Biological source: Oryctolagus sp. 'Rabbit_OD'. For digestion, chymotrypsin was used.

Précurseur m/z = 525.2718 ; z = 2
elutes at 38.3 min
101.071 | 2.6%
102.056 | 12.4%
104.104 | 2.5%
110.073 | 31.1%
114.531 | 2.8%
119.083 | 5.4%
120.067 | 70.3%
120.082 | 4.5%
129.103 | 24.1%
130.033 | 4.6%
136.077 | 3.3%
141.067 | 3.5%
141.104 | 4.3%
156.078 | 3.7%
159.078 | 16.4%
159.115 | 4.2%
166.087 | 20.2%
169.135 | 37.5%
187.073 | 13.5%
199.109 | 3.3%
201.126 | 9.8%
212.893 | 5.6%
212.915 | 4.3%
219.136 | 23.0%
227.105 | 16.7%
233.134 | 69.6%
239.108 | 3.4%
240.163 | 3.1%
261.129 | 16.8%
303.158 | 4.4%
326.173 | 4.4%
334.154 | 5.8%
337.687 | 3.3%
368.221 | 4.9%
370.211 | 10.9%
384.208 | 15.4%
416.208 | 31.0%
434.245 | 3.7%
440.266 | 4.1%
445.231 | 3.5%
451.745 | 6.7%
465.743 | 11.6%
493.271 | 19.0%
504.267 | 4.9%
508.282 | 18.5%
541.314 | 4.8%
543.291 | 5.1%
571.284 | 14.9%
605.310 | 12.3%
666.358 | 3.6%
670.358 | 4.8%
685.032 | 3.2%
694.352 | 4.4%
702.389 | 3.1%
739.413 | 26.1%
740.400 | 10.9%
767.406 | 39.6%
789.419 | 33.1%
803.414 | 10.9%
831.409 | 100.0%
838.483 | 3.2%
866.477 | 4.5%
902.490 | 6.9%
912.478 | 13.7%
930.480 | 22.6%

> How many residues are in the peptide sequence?
9 residues long.

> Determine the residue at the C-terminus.
Residue: threonine (T).

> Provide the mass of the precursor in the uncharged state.
Using (m/z − 1.00728) × 2, the mass is 1048.529 Da.

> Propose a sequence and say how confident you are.
#1 M(ox)ISRTPEVT	0.99

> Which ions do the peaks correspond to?
b7 = 831.409, y1 = 120.067, a2 = 233.134, b7-CH4SO = 767.406, y7 = 789.419, b7++ = 416.208, y2 = 219.136, b8 = 930.480, prec-CH4SO++ = 493.271, b2 = 261.129, int PE = 227.105, b8-H2O = 912.478, y1-H2O = 102.056, b5 = 605.310, b8++ = 465.743, a7 = 803.414, y2-H2O = 201.126, y8 = 902.490, b4 = 504.267, b5-CH4SO = 541.314, b8-CH4SO = 866.477, b5++ = 303.158, int PEV = 326.173, b4-CH4SO = 440.266, y4 = 445.231, int TP = 199.109, y6 = 702.389

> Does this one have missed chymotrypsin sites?
No missed cleavages.

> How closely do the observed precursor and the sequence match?
The calculated m/z is 525.2684, so the error is +6.4 ppm.

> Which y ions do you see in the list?
y1, y2, y4, y6, y7 and y8.

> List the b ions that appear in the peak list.
b2, b4, b5, b7 and b8.